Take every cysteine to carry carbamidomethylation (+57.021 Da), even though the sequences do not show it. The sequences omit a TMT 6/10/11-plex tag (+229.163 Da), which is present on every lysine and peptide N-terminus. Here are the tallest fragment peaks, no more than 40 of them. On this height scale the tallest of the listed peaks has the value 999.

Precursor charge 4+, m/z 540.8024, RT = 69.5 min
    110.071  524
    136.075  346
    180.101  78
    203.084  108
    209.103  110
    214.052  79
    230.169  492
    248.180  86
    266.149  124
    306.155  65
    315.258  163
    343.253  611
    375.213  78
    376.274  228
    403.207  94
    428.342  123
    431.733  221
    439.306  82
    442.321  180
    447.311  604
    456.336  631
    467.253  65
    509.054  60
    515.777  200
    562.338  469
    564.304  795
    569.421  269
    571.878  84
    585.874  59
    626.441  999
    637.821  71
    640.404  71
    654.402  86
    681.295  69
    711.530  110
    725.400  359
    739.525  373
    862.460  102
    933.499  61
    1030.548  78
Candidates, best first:
1. LILGLM(ox)M(ox)PPAHYDAK [0.99]
Modifications: oxidation on M6 and oxidation on M7
Calculated mass: 2159.1888 Da
Error: -3.9 ppm
Matched intensity: 89%
Bonds covered: 14 of 14
Precursor neutral mass: 2159.180 Da
Annotation:
110.07: imm(H)
136.08: imm(Y)
209.10: internal AH
230.17: intact tag
266.15: internal PPA
306.16: internal PAH
315.26: a1
343.25: b1
376.27: y1
403.21: internal PPAH
428.34: a2
431.73: y5(2+)
447.31: y2
456.34: b2
467.25: y6(2+)
515.78: y7(2+)
562.34: y3
564.30: y8(2+)
569.42: b3
626.44: b4
637.82: y9(2+)
681.30: internal PPAHYD
711.53: a5
725.40: y4
739.53: b5
862.46: y5
933.50: y6
1030.55: y7

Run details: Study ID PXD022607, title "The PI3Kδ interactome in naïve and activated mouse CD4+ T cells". Source species: Mus musculus. The sample: material: CD4+ T cell blasts; extract: streptavidin affinity purification; mixed: p110δ-AviTag vs control pull-down, unstimulated vs TCR-stimulated. Digest: trypsin. Spectra from Q Exactive Plus, fragmentation method HCD.